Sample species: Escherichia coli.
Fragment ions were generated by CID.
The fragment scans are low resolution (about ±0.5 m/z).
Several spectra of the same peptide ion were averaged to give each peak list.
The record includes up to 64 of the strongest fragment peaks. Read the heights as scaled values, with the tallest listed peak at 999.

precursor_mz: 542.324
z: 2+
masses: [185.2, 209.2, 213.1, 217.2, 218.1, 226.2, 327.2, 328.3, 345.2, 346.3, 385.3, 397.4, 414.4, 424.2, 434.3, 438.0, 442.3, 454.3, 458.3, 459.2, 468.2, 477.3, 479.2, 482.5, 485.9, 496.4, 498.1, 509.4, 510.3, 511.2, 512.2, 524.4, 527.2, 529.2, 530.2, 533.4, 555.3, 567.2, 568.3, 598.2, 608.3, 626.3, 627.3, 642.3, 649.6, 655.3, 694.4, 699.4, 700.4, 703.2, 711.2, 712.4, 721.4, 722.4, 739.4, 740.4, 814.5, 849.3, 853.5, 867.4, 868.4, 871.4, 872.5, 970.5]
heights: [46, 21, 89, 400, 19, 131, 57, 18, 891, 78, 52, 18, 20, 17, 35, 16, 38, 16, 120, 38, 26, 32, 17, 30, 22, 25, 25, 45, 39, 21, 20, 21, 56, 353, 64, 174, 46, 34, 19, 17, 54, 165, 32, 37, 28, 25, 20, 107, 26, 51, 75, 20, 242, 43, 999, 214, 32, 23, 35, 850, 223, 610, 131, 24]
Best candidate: IVGDGIAIKPT
Match confidence: firm, 99%
Close rivals: none close
Molecular formula: C49H86N12O15
Matched intensity: 85%
Backbone bonds with an ion: 9 of 10
Protein: PTS system glucose-specific EIIA component (crr, P69783)
Order not fixed by the main ion series: P10-T11
What each peak is: 185.2 (a2); 213.1 (b2); 217.2 (y2); 327.2 (y3-H2O); 345.2 (y3); 385.3 (b4); 424.2 (b5-H2O); 442.3 (b5); 458.3 (y4); 459.2 (y4 13C); 529.2 (y5); 530.2 (y5 13C); 533.4 (parent-H2O++); 555.3 (b6); 608.3 (b7-H2O); 626.3 (b7); 627.3 (b7 13C); 642.3 (y6); 699.4 (y7); 700.4 (y7 13C); 721.4 (b8-H2O); 722.4 (b8-H2O 13C); 739.4 (b8); 740.4 (b8 13C); 814.5 (y8); 853.5 (y9-H2O); 867.4 (b9); 868.4 (b9 13C); 871.4 (y9); 872.5 (y9 13C); 970.5 (y10)